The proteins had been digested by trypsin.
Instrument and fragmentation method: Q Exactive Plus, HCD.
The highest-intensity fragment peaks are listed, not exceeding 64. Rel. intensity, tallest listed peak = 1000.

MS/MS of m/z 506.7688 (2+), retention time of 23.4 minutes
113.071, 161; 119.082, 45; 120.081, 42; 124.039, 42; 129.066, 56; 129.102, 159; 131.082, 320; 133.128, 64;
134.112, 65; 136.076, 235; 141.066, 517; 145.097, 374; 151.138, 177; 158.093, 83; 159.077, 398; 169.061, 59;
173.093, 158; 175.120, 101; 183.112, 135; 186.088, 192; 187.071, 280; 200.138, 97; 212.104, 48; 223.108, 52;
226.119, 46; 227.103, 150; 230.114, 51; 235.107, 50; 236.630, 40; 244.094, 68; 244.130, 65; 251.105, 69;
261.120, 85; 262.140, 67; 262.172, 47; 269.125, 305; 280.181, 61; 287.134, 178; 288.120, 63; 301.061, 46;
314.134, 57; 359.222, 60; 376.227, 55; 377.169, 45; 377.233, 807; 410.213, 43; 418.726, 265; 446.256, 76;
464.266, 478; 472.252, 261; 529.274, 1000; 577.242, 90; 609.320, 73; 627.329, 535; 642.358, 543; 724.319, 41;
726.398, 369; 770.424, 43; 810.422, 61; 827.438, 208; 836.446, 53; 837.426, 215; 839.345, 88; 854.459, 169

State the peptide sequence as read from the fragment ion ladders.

With m/z 506.7688 and charge 2+, the precursor has a neutral mass of 1011.523 Da.

The y-ion series, read from the C-terminus, with a start of 19.018 (water plus a proton):
y1 151.138: +132.120 = K(+4.03)
y2 280.181: +129.043 = E
y3 377.233: +97.052 = P
y4 464.266: +87.033 = S
y5 627.329: +163.063 = Y
y6 726.398: +99.069 = V
y7 854.459: +128.061 = Q
From the last y ion to the whole peptide (MH+): 158.07 = a mass that would fit A + S, or G + T

b series, N-terminal residue first, counted from a proton (1.007):
b2 159.077: +158.070 = a mass that would fit A + S, or G + T
b3 287.134: +128.057 = Q

Result: (158.070 Da)QVYSPEK[+4.0251], incomplete where a mass is shown.

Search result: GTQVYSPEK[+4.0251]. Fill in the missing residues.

158.070: GT, 158.069 by calculation
Its calculated mass is 1011.517 Da, and the precursor gives 1011.523.

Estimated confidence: confident
Assigned peaks: a(2) (131.082); y(1)-18 (133.128); y(1)-17 (134.112); imm Y (136.076); b(2)-18 (141.066); y(1) (151.138); b(2) (159.077); int TQ-18 (212.104); int YS-28 (223.108); int PE (227.103); int TQ (230.114); int YS (251.105); y(2)-18 (262.172); b(3)-18 (269.125); y(2) (280.181); b(3) (287.134); int SPE (314.134); y(3)-18 (359.222); y(3) (377.233); y(7)-18^2+ (418.726); y(4)-18 (446.256); y(4) (464.266); y(5)-18 (609.320); y(5) (627.329); y(6) (726.398); y(7)-18 (836.446); y(7)-17 (837.426); y(7) (854.459)